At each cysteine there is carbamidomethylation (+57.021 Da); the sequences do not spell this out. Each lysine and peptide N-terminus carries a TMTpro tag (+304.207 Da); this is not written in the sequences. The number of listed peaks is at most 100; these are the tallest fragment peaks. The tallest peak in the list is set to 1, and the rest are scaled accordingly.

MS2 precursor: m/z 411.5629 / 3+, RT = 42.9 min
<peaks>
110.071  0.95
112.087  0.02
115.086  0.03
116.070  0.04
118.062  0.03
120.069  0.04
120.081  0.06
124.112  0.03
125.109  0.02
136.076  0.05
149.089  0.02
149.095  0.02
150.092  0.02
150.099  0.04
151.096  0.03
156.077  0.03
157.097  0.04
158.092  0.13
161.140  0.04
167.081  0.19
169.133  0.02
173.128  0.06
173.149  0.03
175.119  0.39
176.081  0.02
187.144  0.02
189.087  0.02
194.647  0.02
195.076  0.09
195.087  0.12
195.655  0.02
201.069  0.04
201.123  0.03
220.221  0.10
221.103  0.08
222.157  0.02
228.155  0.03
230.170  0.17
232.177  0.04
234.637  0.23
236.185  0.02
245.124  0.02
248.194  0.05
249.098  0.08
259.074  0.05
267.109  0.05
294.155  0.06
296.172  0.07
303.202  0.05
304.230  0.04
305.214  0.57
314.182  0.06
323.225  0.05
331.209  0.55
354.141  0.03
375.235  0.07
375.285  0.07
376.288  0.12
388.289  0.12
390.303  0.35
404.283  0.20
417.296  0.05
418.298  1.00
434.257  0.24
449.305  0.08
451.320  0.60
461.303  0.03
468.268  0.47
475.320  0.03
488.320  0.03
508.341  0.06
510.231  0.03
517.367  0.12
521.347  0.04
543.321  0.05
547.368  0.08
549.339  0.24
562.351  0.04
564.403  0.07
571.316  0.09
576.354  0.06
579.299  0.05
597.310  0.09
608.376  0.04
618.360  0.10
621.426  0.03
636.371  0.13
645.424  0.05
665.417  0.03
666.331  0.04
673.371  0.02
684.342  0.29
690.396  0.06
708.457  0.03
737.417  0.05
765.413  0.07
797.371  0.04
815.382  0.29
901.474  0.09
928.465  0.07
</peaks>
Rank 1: LMSEHGVR
ID confidence: near certain, 99%
Modifications: only the fixed ones
Formula: C46[13C]7H90N14[15N]2O15S
Monoisotopic mass: 1231.6668 Da
Precursor mass error: +0.1 ppm
Explained intensity: 59%
Bonds covered: 6 of 7
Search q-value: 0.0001
Order taken from the database: G6-V7
Fragment annotation: 175.119 = y1 | 331.209 = y3 | 468.268 = y4 | 234.637 = y4++ | 597.310 = y5 | 684.342 = y6 | 815.382 = y7 | 418.298 = b1 | 549.339 = b2 | 636.371 = b3 | 765.413 = b4 | 158.092 = y1-NH3 | 314.182 = y3-NH3 | 579.299 = y5-H2O | 666.331 = y6-H2O | 797.371 = y7-H2O | 618.360 = b3-H2O | 390.303 = a1 | 521.347 = a2 | 608.376 = a3 | 737.417 = a4 | 157.097 = internal-GV | 195.087 = internal-HG | 249.098 = internal-EH-H2O | 267.109 = internal-EH | 294.155 = internal-HGV | 354.141 = internal-SEH | 110.071 = imm H | 112.087 = imm R-NH3 | 305.214 = tag ion

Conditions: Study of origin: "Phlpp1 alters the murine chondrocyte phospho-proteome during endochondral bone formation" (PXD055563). Sample source (organism): Mus musculus. Recorded for this sample: material: chondrocytes; extract: total protein (unenriched); fraction: 04. Protein digestion was performed with trypsin. MS used: Orbitrap Fusion Lumos.